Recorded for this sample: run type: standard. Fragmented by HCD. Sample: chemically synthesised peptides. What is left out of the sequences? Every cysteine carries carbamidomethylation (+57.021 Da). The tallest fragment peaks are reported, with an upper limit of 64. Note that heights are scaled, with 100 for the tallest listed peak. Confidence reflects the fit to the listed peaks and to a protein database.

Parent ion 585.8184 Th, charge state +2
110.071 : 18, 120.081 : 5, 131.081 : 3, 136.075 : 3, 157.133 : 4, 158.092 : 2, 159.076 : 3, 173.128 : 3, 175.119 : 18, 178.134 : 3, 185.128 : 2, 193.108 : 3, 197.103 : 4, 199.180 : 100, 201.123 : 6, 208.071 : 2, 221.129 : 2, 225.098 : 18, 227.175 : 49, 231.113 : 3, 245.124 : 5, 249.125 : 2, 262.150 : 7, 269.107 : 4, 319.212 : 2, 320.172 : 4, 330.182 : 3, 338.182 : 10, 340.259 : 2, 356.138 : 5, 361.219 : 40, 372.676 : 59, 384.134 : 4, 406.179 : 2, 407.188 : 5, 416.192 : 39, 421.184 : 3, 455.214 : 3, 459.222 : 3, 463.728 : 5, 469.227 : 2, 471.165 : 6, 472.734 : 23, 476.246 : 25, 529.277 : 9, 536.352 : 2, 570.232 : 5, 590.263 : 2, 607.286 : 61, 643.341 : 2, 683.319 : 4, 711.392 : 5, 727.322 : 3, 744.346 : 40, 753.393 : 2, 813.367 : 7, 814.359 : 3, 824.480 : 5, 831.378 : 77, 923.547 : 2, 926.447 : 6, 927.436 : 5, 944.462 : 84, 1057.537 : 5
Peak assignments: immonium H at 110.071, y1-NH3 at 158.092, internal LS-CO at 173.128, y1 at 175.119, internal SH-CO at 197.103, a2 at 199.180, internal LS at 201.123, internal SH at 225.098, b2 at 227.175, y2-NH3 at 245.124, y2 at 262.150, internal HM at 269.107, internal LSH-H2O at 320.172, internal LSH at 338.182, b3 at 340.259, internal SHM at 356.138, y3 at 361.219, y6 2+ at 372.676, internal HMD at 384.134, y7-H2O 2+ at 407.188, y7 2+ at 416.192, y4-NH3 at 459.222, y8-H2O 2+ at 463.728, internal SHMD at 471.165, y8 2+ at 472.734, y4 at 476.246, y9 2+ at 529.277, y5-NH3 at 590.263, y5 at 607.286, y6-NH3 at 727.322, y6 at 744.346, y7-H2O at 813.367, y7 at 831.378, y8-H2O at 926.447, y8-NH3 at 927.436, y8 at 944.462, y9 at 1057.537
Plausible peptides: {"LILSHMDVSR": "confident, 99%"}
Modified residues: none
Theoretical neutral mass: 1169.6227 Da
Bond coverage: 9 of 9
Order not shown by the fragments: none